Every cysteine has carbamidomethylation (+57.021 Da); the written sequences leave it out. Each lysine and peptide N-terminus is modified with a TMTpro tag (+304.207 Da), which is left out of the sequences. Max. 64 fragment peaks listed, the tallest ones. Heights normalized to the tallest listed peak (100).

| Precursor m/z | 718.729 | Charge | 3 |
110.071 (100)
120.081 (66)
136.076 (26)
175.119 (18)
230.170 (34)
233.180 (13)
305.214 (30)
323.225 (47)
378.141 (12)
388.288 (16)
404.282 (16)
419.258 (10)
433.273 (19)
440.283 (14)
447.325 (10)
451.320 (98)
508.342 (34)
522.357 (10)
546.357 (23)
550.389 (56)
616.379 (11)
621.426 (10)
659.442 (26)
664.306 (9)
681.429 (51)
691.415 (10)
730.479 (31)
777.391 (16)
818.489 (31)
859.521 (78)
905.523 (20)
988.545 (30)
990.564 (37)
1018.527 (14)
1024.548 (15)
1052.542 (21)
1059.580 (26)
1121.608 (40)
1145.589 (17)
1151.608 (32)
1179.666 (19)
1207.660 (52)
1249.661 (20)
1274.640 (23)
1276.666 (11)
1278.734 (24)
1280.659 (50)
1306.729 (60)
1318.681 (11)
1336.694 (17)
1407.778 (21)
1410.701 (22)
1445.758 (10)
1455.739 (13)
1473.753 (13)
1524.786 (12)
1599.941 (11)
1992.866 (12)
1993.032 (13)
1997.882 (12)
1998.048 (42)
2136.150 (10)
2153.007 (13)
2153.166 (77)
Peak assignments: imm H at 110.071, intact tag at 305.214, b1 at 433.273, y1 at 451.320, b2 at 546.357, y2 at 550.389, b3 at 659.442, y3 at 681.429, b4 at 730.479, y4 at 818.489, b5 at 859.521, y5 at 905.523, b6 at 990.564, b7 at 1121.608, b8 at 1249.661, b9-H2O at 1318.681, b9 at 1336.694, a10 at 1445.758, b10-H2O at 1455.739, b10 at 1473.753
Match: QLLAEMMQSHMVK
Certainty: 99%
Close rivals: none found
Chemical formula: C81[13C]14H162N20[15N]4O25S3 | Bonds covered: 12 of 12 | Protein: von Willebrand factor A domain-containing protein 8 (Vwa8, A0A0G2K3W1) | Residues: 428-440 | Taxon: Rattus norvegicus | Measured neutral mass: 2153.165 Da

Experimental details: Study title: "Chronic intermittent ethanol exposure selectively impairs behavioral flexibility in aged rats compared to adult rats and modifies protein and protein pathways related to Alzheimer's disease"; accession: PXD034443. The analysed material came from Rattus norvegicus. The proteins were cleaved with trypsin. Instrument of acquisition: Q Exactive HF.